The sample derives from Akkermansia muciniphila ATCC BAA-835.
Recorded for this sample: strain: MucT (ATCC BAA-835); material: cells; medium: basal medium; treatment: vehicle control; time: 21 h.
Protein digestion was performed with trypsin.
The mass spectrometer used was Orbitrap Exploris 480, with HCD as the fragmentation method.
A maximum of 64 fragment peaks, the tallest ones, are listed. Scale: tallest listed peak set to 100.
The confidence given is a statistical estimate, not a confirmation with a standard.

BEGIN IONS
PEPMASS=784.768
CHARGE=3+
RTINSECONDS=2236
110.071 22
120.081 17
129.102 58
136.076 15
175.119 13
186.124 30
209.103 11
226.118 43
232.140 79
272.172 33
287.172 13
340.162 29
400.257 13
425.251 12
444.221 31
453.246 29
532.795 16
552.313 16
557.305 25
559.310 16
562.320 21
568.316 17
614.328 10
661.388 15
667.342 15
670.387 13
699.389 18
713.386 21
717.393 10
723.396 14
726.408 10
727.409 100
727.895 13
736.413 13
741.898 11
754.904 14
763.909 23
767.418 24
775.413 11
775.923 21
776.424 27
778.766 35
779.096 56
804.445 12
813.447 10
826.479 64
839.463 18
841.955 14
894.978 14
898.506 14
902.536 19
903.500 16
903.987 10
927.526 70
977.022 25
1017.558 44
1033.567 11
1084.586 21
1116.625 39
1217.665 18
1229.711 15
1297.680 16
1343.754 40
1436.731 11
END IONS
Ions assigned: y1 +R at 175.119; y2 +G at 232.140; y4 +PD at 444.221; y5 +L at 557.305; y6 +I at 670.387; y7 +G at 727.409; y8 +V at 826.479; y9 +T at 927.526; y10 2+ +H at 532.795; y11 2+ +A at 568.316; y13 +WD at 1436.731; y14 2+ +I at 775.413; y15 2+ +K at 839.463; y17 2+ +FQ at 977.022; y18 2+ +L at 1033.567; b2 +GK at 186.124; b3 +T at 287.172; b4 +L at 400.257; b10 at 1217.665; b12 2+ +AH at 713.386; b13 2+ +T at 763.909; b14 2+ +V at 813.447; b15 2+ +G at 841.955; b16 2+ +I at 898.506; y11-H2O 2+ at 559.310; y16-NH3 2+ at 894.978; b13-H2O 2+ at 754.904; b14-H2O 2+ at 804.445; parent-H2O 3+ at 778.766; parent-NH3 3+ at 779.096; int AH at 209.103; immonium H at 110.071; immonium F at 120.081
Candidate: GKTLFQKIWDAHTVGILPDGR, probability 99%
Modifications: none; Molecular formula: C108H170N30O29; Bonds covered: 16 of 20; Source protein: 3-isopropylmalate dehydratase large subunit (leuC, B2UPW8); Position in protein: 2-22; Observed mass: 2351.282 Da; Order not shown by the fragments: G1-K2, F5-Q6, W9-D10, P18-D19